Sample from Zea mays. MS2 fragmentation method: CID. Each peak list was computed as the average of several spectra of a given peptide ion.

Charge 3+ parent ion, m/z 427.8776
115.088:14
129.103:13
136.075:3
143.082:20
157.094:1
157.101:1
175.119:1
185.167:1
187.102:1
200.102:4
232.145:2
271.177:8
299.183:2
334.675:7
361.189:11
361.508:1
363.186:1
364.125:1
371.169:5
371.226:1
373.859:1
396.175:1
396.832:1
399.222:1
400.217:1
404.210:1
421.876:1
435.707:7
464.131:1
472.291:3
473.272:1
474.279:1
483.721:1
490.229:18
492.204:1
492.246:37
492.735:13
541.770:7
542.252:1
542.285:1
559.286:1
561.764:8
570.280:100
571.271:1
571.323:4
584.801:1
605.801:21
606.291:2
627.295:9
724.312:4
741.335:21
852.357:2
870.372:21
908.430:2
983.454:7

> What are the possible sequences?
* AAGVLENHEEGR - high, 99%

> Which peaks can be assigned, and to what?
y1+ +R 175.119, y2+ +G 232.145, y3+ +E 361.189, y4+ +E 490.229, y5+ +H 627.295, y6+ +N 741.335, y6++ 371.169, y7+ +E 870.372, y7++ 435.707, y8+ +L 983.454, y8++ 492.246, y9++ +V 541.770, y10++ +G 570.280, y11++ +A 605.801, b2+ +AA 143.082, b3+ +G 200.102, b4+ +V 299.183, y6-NH3+ 724.312, y7-H2O+ 852.357, y8-NH3++ 483.721, y10-NH3++ 561.764, a2+ 115.088, a4+ 271.177, parent-H2O+++ 421.876, GV-CO internal 129.103, GV internal 157.101, GVLE internal 399.222

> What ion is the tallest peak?
The ion y10++ gives the peak at m/z 570.280; it corresponds to the last 10 residues (GVLENHEEGR), charge 2+.

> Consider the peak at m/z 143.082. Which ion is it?
m/z 143.082 = b2+; the first 2 residues (AA), charge 1+.

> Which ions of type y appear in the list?
y1, y2, y3, y4, y5, y6, y7, y8, y9, y10 and y11.

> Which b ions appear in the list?
b2, b3 and b4.